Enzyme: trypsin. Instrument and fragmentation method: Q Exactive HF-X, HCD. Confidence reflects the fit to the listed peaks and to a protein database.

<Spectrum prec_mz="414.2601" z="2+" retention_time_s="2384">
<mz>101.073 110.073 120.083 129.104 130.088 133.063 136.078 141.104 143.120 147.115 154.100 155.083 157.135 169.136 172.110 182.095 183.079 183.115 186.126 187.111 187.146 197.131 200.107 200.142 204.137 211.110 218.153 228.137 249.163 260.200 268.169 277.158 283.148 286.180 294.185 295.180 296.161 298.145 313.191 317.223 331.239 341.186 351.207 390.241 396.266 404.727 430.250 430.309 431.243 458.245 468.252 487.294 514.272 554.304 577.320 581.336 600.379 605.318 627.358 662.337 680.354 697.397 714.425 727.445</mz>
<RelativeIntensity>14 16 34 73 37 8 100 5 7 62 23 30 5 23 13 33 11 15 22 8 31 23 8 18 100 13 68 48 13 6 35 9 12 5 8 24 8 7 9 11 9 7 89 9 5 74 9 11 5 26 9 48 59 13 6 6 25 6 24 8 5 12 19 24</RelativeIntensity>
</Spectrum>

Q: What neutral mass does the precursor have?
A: Mass (neutral) 826.506 Da, computed as (m/z − 1.00728) × 2.

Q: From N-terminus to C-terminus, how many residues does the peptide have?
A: A total of 8 residues.

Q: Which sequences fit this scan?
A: LNLPSGVK
Chance of being right: 0.95

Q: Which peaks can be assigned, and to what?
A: 147.115 [y(1)], 390.241 [y(4)], 487.294 [y(5)], 600.379 [y(6)], 714.425 [y(7)], 228.137 [b(2)], 129.104 [y(1)-H2O], 130.088 [y(1)-NH3], 286.180 [y(3)-NH3], 187.111 [y(4)-NH3++], 697.397 [y(7)-NH3], 211.110 [b(2)-NH3], 200.142 [a(2)], 341.186 [internal PSGV]
Another precursor seems to contribute: QALYFGK (2+), giving 200.107 [b(2)], 204.137 [y(2)], 313.191 [b(3)], 351.207 [y(3)], 514.272 [y(4)], 627.358 [y(5)], 680.354 [b(6)]